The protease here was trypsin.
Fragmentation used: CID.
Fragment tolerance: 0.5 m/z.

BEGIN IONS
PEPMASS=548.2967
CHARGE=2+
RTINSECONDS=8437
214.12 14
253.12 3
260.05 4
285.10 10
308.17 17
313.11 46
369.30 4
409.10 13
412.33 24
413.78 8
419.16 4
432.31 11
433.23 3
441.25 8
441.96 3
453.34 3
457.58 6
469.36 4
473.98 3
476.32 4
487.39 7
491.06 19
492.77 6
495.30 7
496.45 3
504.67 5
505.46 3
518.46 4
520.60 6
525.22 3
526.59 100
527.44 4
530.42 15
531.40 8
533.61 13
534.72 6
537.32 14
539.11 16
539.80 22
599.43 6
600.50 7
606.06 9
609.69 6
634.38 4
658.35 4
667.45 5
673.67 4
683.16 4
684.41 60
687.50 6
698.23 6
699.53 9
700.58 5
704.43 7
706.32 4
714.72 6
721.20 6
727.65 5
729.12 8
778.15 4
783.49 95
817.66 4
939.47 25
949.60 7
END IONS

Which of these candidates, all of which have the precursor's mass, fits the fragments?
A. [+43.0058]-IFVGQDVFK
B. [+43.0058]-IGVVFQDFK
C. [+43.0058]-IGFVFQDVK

B = [+43.0058]-IGVVFQDFK. Matches (b and y ions) = 2 for A, 11 for B and 4 for C.

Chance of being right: 90%
Assignments:
- 537.32: y(4)
- 684.41: y(5)
- 783.49: y(6)
- 939.47: y(8)
- 214.12: b(2)
- 313.11: b(3)
- 412.33: b(4)
- 687.50: b(6)
- 949.60: b(8)
- 667.45: y(5)-NH3
- 285.10: a(3)
- 539.11: precursor-H2O^2